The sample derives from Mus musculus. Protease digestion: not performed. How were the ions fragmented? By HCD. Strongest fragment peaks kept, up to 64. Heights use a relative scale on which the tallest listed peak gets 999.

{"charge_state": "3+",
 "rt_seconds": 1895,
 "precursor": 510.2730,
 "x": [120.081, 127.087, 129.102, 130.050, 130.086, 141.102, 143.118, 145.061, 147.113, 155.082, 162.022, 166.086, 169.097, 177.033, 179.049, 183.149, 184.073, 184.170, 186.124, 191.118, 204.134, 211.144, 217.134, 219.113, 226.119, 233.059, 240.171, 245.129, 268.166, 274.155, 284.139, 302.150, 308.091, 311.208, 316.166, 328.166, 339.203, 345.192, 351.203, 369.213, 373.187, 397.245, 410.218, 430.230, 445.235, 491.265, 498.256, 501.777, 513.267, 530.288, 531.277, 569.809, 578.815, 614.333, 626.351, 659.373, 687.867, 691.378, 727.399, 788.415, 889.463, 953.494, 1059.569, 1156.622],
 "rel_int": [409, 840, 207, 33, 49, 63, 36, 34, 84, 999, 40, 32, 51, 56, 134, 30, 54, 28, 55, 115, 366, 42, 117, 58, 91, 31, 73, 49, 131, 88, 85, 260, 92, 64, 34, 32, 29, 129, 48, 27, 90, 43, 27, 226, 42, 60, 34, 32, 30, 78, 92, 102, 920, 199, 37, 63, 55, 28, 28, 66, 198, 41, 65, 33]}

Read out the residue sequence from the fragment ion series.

The precursor's neutral mass is 1527.797 Da, given m/z 510.2730 and charge 3+.

y series from the C-terminal end, starting value H2O + H+ (19.018):
y1 147.113: +128.095 = K
y2 204.134: +57.021 = G
y4 430.230: +226.096 = a gap consistent with E + P
y5 531.277: +101.047 = T
y6 659.373: +128.096 = K
y7 788.415: +129.042 = E
y8 889.463: +101.048 = T
y10 1059.569: +170.106 = a gap consistent with A + V, or G + L/I
y11 1156.622: +97.053 = P
From the final y ion to the whole peptide (MH+): 372.18 = a stretch that the mass alone does not identify

b ions: N-terminus first, starting mass one proton (1.007):
b2 155.082: +154.075 = a gap consistent with G + P
b3 302.150: +147.068 = F
b4 373.187: +71.037 = A

What the steps support is <154.075>FAP<170.106>TEKT<226.096>GK; they leave the rest open.

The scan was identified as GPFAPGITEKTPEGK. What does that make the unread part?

154.075: GP, 154.074 by calculation
170.106: GI, 170.106 by calculation
226.096: PE, 226.095 by calculation
The peptide's calculated mass is 1527.793 Da.

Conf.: 0.99
Ion assignments: 147.113 is y1 +K | 204.134 is y2 +G | 430.230 is y4 +PE | 531.277 is y5 +T | 659.373 is y6 +K | 788.415 is y7 +E | 889.463 is y8 +T | 445.235 is y8^2 | 501.777 is y9^2 +I | 1059.569 is y10 +G | 530.288 is y10^2 | 1156.622 is y11 +P | 578.815 is y11^2 | 614.333 is y12^2 +A | 687.867 is y13^2 +F | 491.265 is y14^3 +P | 155.082 is b2 +GP | 302.150 is b3 +F | 373.187 is b4 +A | 129.102 is y1-H2O | 130.086 is y1-NH3 | 186.124 is y2-H2O | 513.267 is y5-H2O | 569.809 is y11-H2O^2 | 284.139 is b3-H2O | 127.087 is a2 | 274.155 is a3 | 345.192 is a4 | 141.102 is int(AP-CO) | 169.097 is int(AP) | 191.118 is int(FA-CO) | 217.134 is int(PF-CO) | 219.113 is int(FA) | 226.119 is int(APG) | 245.129 is int(PF) | 268.166 is int(PGI) | 316.166 is int(PFA) | 339.203 is int(APGI) | 369.213 is int(PGIT) | 498.256 is int(PGITE) | 626.351 is int(PGITEK) | 120.081 is Imm-F